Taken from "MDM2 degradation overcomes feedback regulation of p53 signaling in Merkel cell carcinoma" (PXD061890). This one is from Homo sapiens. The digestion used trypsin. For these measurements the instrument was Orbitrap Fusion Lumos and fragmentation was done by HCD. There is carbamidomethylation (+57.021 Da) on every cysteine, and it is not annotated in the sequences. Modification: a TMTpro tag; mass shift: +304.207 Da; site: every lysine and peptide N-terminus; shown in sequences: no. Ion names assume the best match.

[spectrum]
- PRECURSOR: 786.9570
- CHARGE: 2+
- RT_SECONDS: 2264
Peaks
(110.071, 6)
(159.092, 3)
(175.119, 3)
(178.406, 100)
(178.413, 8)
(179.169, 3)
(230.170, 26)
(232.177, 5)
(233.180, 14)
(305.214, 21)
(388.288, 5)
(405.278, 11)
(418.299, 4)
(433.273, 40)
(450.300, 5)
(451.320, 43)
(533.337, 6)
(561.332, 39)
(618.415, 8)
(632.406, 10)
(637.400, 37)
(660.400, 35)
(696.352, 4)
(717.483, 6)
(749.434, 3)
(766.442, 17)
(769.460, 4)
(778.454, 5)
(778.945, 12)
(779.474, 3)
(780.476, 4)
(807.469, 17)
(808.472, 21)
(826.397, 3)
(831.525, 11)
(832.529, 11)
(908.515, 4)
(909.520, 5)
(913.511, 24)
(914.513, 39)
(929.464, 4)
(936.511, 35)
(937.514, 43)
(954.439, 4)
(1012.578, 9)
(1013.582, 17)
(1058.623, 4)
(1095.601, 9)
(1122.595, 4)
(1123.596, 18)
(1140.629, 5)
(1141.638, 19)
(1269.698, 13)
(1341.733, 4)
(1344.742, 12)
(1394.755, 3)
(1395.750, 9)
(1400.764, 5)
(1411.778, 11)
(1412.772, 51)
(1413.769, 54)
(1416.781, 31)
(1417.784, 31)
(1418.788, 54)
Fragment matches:
451.32 y1 +K
637.40 y2 +W
766.44 y3 +E
913.51 y4 +F
1012.58 y5 +V
1140.63 y6 +Q
433.27 b1 +Q
561.33 b2 +Q
660.40 b3 +V
807.47 b4 +F
936.51 b5 +E
1122.60 b6 +W
405.28 a1
533.34 a2
632.41 a3
779.47 a4
908.52 a5
159.09 imm. W
305.21 tag ion
Rank 1: QQVFEWK
Confidence: confident
Lower-ranked matches: none
Chemical formula: C62[13C]14H115N13[15N]4O18 | Calculated mass: 1571.8957 Da | Explained intensity: 34% | Bonds covered: 6 of 6 | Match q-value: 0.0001 | Protein's organism: Homo sapiens | Stretches of unproven order: none